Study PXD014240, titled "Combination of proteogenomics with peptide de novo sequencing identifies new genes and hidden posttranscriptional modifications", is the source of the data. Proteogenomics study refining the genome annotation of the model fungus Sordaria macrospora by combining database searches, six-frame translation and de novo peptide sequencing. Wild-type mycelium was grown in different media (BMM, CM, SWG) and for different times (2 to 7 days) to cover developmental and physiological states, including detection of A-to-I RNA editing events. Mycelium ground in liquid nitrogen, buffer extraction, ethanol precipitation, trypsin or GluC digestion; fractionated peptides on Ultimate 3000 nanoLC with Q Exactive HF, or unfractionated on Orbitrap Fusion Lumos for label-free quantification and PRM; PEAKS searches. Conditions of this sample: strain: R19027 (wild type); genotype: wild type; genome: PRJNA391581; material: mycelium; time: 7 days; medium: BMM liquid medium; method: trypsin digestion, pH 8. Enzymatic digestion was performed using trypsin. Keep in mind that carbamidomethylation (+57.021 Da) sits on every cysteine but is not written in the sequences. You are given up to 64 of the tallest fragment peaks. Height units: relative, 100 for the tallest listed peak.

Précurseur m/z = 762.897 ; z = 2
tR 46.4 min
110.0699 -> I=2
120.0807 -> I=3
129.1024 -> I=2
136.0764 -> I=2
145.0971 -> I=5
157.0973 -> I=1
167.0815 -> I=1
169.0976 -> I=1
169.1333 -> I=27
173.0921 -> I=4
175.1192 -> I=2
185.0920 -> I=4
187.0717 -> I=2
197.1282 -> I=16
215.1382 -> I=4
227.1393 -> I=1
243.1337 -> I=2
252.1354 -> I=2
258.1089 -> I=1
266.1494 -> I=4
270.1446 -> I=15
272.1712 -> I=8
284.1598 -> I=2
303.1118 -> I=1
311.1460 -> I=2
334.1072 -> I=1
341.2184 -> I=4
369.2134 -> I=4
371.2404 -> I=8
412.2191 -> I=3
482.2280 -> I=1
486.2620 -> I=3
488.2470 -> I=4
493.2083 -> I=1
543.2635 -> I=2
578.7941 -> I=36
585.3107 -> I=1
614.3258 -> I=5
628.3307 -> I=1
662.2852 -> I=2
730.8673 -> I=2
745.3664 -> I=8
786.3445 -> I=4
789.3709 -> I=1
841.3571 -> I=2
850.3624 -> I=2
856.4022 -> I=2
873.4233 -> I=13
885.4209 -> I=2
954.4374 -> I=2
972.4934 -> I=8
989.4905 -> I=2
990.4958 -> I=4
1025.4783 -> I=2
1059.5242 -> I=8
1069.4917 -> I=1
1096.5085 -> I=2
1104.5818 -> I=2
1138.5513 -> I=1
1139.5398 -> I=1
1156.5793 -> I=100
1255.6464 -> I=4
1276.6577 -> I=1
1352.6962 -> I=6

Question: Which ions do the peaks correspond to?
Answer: 145.0971 (a2); 157.0973 (internal PS-CO); 167.0815 (internal PS-H2O); 169.0976 (internal AP); 169.1333 (internal PV-CO); 173.0921 (b2); 175.1192 (y1); 185.0920 (internal PS); 197.1282 (internal PV); 252.1354 (b3-H2O); 266.1494 (internal VPS-H2O); 270.1446 (b3); 272.1712 (y2); 284.1598 (internal VPS); 341.2184 (a4); 369.2134 (b4); 371.2404 (y3); 412.2191 (internal PSVQ); 486.2620 (y4); 543.2635 (internal PSVQM); 578.7941 (y10++); 614.3258 (y5); 628.3307 (y11++); 745.3664 (y6); 856.4022 (y7-NH3); 873.4233 (y7); 972.4934 (y8); 1059.5242 (y9); 1156.5793 (y10); 1255.6464 (y11); 1352.6962 (y12)

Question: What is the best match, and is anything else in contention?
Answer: {"TAPVPSVQMQDVPR": 0.99}

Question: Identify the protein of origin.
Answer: histone deacetylase (SMACR_01503, A0A8S8ZF22), residues 390 to 403.

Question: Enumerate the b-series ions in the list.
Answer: b2, b3 and b4.

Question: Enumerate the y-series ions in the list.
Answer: y1, y2, y3, y4, y5, y6, y7, y8, y9, y10, y11 and y12.

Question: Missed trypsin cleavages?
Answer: Zero.